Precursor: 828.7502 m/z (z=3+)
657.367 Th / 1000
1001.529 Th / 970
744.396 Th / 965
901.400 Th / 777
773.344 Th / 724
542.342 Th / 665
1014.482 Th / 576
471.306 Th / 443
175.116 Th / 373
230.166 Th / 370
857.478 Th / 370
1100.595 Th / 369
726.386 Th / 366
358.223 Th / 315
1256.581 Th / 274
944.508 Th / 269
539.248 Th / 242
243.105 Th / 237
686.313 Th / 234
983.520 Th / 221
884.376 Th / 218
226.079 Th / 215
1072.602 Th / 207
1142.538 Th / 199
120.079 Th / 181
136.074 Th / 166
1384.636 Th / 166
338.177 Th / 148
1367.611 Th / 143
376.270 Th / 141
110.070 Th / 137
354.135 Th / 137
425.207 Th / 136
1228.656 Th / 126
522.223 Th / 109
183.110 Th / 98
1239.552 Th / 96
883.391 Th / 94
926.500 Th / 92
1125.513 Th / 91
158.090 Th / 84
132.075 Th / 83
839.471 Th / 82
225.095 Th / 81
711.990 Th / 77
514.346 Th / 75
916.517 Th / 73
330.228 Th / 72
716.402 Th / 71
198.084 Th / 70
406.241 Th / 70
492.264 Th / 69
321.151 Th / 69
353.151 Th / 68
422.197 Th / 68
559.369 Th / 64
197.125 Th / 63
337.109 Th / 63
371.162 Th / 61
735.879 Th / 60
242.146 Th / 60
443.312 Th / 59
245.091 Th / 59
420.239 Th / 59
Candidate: (+229.16)-QLAN(+0.98)SLSGVQNQLQSFNSYR
Assignment confidence: very high
Modifications: a TMT 6/10/11-plex tag on the N-terminus and deamidation on N4
Theoretical neutral mass: 2483.2608 Da
Backbone bonds with an ion: 19 of 19
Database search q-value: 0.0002
Protein match: Spectrin beta chain (Sptbn2, Q68FG2)
Location: 332-351
Organism: Mus musculus
Annotated peaks: 175.116: y1; 338.177: y2; 425.207: y3; 539.248: y4; 686.313: y5; 773.344: y6; 901.400: y7; 1014.482: y8; 1142.538: y9; 1256.581: y10; 1384.636: y11; 358.223: b1; 471.306: b2; 542.342: b3; 657.367: b4; 744.396: b5; 857.478: b6; 944.508: b7; 1001.529: b8; 1100.595: b9; 1228.656: b10; 158.090: y1-NH3; 321.151: y2-NH3; 522.223: y4-NH3; 883.391: y7-H2O; 884.376: y7-NH3; 1125.513: y9-NH3; 1239.552: y10-NH3; 1367.611: y11-NH3; 726.386: b5-H2O; 839.471: b6-H2O; 926.500: b7-H2O; 983.520: b8-H2O; 330.228: a1; 443.312: a2; 514.346: a3; 716.402: a5; 916.517: a7; 1072.602: a9; 242.146: internal QL; 243.105: internal QN; 371.162: internal QNQ; 120.079: imm. F; 136.074: imm. Y; 230.166: tag ion

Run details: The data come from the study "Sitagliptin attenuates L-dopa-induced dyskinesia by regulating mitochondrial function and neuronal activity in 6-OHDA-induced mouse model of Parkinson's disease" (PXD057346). Species: Mus musculus. Conditions of this sample: run type: fraction series; material: striatum; mixed conditions: vehicle + L-dopa and sitagliptin + L-dopa; fraction: fraction 09. Digestion: trypsin. Instrument used: Orbitrap Exploris 240. Fragmentation used: HCD.